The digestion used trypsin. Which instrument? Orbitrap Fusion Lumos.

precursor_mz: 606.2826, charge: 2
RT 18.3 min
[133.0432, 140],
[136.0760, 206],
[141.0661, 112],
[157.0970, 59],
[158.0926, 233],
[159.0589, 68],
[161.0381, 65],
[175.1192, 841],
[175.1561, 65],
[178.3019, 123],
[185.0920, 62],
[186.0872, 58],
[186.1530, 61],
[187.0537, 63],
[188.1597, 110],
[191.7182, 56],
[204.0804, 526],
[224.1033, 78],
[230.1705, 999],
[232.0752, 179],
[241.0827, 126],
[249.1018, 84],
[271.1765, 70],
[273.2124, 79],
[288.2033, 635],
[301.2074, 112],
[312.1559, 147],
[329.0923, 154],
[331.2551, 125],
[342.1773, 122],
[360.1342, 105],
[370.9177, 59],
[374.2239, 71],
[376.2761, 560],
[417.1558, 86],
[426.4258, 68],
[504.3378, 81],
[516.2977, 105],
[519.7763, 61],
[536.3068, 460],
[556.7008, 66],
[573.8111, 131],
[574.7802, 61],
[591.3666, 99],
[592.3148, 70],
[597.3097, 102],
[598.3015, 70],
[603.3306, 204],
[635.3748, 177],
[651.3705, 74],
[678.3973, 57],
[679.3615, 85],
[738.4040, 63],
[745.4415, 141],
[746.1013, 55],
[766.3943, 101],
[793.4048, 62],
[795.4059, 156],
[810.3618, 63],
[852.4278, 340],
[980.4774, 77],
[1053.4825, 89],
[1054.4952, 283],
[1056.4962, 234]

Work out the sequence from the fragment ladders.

The uncharged mass of the precursor at m/z 606.2826 (2+) is 1210.551 Da.

From a start of water plus a proton (19.018), the y ions read from the C-terminal end:
y1 376.2761: +357.2583 = K(+229.16)
y2 536.3068: +160.0307 = C(+57.02)
y3 635.3748: +99.0680 = V
y4 795.4059: +160.0311 = C(+57.02)
y5 852.4278: +57.0219 = G
y6 980.4774: +128.0496 = Q
Subtracting the last y ion from MH+: 231.08 = a gap consistent with A + C(+57.02)

For the b series, read from the N-terminus and start from a proton (1.007):
b2 232.0752: +231.0679 = a gap consistent with A + C(+57.02)
b3 360.1342: +128.0590 = Q
b4 417.1558: +57.0216 = G

That gives {231.0679}QGC[+57.0215]VC[+57.0215]K[+229.1629]; these steps do not settle the rest.

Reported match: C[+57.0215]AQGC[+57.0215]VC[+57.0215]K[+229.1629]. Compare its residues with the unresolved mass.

C[+57.0215]A weighs 231.068, for the gap of 231.0679.
The peptide's calculated mass is 1210.546 Da.

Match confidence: 0.99
Fragment annotation: 376.2761 y1 +K[+229.1629], 536.3068 y2 +C[+57.0215], 635.3748 y3 +V, 795.4059 y4 +C[+57.0215], 852.4278 y5 +G, 980.4774 y6 +Q, 232.0752 b2 +C[+57.0215]A, 360.1342 b3 +Q, 417.1558 b4 +G, 133.0432 a1, 204.0804 a2, 230.1705 tag ion